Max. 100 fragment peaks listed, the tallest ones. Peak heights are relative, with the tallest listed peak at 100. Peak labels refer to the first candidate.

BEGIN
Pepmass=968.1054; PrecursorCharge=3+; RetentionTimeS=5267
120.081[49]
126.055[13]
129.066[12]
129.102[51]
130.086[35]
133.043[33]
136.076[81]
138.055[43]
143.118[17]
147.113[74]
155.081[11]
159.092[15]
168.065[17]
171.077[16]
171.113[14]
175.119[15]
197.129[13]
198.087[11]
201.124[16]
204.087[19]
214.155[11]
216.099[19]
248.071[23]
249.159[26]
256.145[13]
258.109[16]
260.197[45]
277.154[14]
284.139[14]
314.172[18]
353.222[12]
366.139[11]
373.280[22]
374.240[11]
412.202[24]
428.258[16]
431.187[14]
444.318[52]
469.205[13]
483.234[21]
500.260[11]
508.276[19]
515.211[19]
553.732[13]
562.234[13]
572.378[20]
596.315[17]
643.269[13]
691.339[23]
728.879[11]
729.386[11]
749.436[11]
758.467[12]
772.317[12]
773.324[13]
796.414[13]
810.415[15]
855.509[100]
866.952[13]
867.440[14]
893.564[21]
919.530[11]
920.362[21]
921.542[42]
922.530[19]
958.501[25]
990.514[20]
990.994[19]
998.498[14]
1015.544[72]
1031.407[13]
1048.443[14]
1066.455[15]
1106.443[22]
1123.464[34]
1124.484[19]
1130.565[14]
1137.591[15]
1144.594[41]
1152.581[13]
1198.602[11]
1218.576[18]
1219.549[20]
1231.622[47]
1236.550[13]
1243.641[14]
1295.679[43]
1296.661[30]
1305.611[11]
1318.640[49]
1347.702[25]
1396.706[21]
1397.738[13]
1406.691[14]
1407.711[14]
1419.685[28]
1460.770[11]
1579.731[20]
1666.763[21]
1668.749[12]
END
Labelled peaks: y1 at 147.113, y2 at 260.197, y3 at 373.280, y4 at 444.318, y5 at 572.378, y6 at 758.467, y7 at 855.509, y7^2 at 428.258, y8 at 1015.544, y8^2 at 508.276, y9 at 1144.594, y10 at 1231.622, y11 at 1318.640, y12 at 1419.685, y13 at 1579.731, y14 at 1666.763, b2 at 216.099, b4 at 431.187, b10 at 1066.455, b11 at 1123.464, b12 at 1236.550, y1-H2O at 129.102, y1-NH3 at 130.086, y8-NH3 at 998.498, b2-H2O at 198.087, b5-NH3 at 515.211, b8-H2O at 772.317, b9-NH3 at 920.362, b10-H2O at 1048.443, b11-NH3 at 1106.443, int. GL-CO at 143.118, int. GL at 171.113, int. LS at 201.124, int. SC[+57.0215] at 248.071, int. PW-CO at 256.145, int. PW at 284.139, int. PWQ at 412.202, int. PWQA at 483.234, int. PWQAL at 596.315, immonium F at 120.081, immonium C(cam) at 133.043, immonium W at 159.092
Suggested sequence: QSTNTGSNFEGLSC[+57.0215]TSSEC[+57.0215]PWQALLK (prob. 99%)
Modifications: carbamidomethylation on C14 and carbamidomethylation on C19
Error: +1.2 ppm
Matched intensity: 53%
Bonds covered: 18 of 25
Source protein: Protein Z, vitamin K-dependent plasma glycoprotein a (proza, A0A8C4GXA1)
Protein's organism: Dicentrarchus labrax
Observed mass: 2901.294 Da
Order taken from the database: Q1-S2, T3-N4, T5-E10

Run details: Sample: Dicentrarchus labrax. Conditions of this sample: material: blood serum. The sample was digested using trypsin. Acquisition was done on Orbitrap Exploris 480.